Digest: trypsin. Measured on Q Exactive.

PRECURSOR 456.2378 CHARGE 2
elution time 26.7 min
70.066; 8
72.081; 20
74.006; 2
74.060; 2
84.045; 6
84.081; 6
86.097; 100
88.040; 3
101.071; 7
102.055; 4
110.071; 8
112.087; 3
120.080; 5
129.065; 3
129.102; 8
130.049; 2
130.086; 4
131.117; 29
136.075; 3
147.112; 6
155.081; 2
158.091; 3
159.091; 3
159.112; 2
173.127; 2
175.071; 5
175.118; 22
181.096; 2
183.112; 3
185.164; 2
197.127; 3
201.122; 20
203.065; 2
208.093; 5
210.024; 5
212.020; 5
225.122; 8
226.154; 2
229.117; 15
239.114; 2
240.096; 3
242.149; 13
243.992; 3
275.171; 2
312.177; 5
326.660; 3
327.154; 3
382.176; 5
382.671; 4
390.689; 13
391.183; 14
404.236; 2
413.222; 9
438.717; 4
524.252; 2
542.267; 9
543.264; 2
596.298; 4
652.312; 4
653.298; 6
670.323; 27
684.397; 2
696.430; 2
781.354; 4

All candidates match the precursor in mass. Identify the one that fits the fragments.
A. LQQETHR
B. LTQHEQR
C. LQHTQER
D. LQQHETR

LQQETHR, choice A. The b and y ion matches total 6 for A, 1 for B, 3 for C and 4 for D.

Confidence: confident
Fragment ions: y1 at 175.118, y2 at 312.177, y3 at 413.222, y4 at 542.267, y5 at 670.323, b2 at 242.149, y1-NH3 at 158.091, y4-H2O at 524.252, y5-H2O at 652.312, y5-NH3 at 653.298, y5-H2O++ at 326.660, y5-NH3++ at 327.154, y6-NH3 at 781.354, y6-H2O++ at 390.689, y6-NH3++ at 391.183, b2-NH3 at 225.122, int. TH at 239.114, imm T at 74.060, imm E-H2O at 84.045, imm L/I at 86.097, imm Q at 101.071, imm E at 102.055, imm H at 110.071, imm R-NH3 at 112.087